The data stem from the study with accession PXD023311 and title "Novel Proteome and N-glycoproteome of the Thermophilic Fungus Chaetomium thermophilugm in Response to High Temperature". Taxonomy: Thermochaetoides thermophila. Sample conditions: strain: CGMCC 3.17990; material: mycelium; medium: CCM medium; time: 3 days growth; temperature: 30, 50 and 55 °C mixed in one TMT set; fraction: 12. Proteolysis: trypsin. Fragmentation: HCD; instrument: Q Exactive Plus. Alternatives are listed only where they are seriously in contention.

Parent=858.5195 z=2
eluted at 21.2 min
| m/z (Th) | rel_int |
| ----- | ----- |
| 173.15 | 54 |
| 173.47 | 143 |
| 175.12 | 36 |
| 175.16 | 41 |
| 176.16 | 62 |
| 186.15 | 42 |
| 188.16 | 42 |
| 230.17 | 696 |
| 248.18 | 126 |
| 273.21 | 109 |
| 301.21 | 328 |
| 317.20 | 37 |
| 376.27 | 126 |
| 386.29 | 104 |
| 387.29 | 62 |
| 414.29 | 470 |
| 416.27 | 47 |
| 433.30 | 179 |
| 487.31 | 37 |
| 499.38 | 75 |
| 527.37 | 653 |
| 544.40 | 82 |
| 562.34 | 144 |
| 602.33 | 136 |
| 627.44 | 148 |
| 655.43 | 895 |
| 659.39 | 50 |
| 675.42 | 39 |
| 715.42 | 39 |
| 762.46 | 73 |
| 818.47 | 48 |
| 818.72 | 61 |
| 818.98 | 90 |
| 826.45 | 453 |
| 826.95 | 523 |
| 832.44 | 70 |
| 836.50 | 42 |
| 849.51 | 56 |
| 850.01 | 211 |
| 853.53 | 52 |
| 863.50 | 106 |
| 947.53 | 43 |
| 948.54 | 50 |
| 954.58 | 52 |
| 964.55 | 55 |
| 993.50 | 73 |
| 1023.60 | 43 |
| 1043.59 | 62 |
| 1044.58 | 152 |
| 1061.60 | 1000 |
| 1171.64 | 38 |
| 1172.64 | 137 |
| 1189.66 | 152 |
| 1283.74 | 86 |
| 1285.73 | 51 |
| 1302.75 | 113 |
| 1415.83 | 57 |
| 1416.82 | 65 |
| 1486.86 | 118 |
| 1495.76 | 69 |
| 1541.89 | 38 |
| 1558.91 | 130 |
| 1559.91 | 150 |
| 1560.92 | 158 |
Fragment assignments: {"y1 +K(tmt)": 376.27, "y2 +E(cam)": 562.34, "y3 +I": 675.42, "y4 +S": 762.46, "y5 +T": 863.50, "y6 +T": 964.55, "y7 +P": 1061.60, "y8 +Q": 1189.66, "y9 +L": 1302.75, "y10 +L": 1415.83, "b1 +(tmt)-A": 301.21, "b2 +L": 414.29, "b3 +L": 527.37, "b4 +Q": 655.43, "b6 +PT": 853.53, "b7 +T": 954.58, "y6-NH3": 947.53, "y7-H2O": 1043.59, "y7-NH3": 1044.58, "y8-H2O": 1171.64, "y8-NH3": 1172.64, "y9-NH3": 1285.73, "b6-NH3": 836.50, "b8-H2O": 1023.60, "a1": 273.21, "a2": 386.29, "a3": 499.38, "a4": 627.44, "prec-H2O²⁺": 849.51, "prec-NH3²⁺": 850.01, "cleaved tag": 230.17, "y6-NH3 M+1": 948.54, "y10 M+1": 1416.82}
Peptide candidates:
  (tmt)-ALLQPTTSIE(cam)K(tmt) (very likely, 90%)
Modified residues: a TMT 6/10/11-plex tag on the N-terminus, carbamidomethylation on E10 and a TMT 6/10/11-plex tag on K11
Calculated monoisotopic mass: 1715.0235 Da
Error: +0.6 ppm
Matched intensity: 66%
From protein: 3-hydroxybutyryl-CoA dehydrogenase-like protein (CTHT_0029120, G0S824)
Protein positions: 96-106
Observed mass: 1715.024 Da
Order not shown by the fragments: none